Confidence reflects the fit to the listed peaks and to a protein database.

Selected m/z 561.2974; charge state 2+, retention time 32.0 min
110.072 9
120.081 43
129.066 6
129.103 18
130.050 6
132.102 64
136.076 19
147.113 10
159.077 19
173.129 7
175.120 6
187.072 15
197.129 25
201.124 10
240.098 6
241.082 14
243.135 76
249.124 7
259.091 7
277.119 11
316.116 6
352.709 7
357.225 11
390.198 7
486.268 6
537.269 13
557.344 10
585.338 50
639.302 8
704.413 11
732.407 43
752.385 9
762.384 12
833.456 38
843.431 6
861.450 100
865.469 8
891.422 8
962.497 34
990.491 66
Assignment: VTRVEFEEL
Chance of being right: 99%
Modifications: none | Elemental formula: C50H80N12O17 | Theoretical neutral mass: 1120.5764 Da | Precursor mass error: +3.4 ppm | Matched intensity: 71% | Bonds covered: 6 of 8 | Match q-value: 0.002 | Protein: Hypoxia up-regulated protein 1 (HYOU1, Q9Y4L1) | Protein positions: 343-351 | Peptide ends: one end was not made by the enzyme
Peaks accounted for: 120.08: immonium F; 132.10: y1; 173.13: a2; 201.12: b2; 243.14: y2-H2O; 249.12: internal EF-CO; 277.12: internal EF; 357.23: b3; 486.27: internal TRVE; 557.34: a5; 585.34: b5; 704.41: a6; 732.41: b6; 833.46: a7; 843.43: b7-H2O; 861.45: b7; 962.50: a8; 990.49: b8

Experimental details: The sample was obtained from Homo sapiens. Enzyme used for proteolysis: trypsin. Run on Orbitrap Fusion Lumos, fragmented with HCD.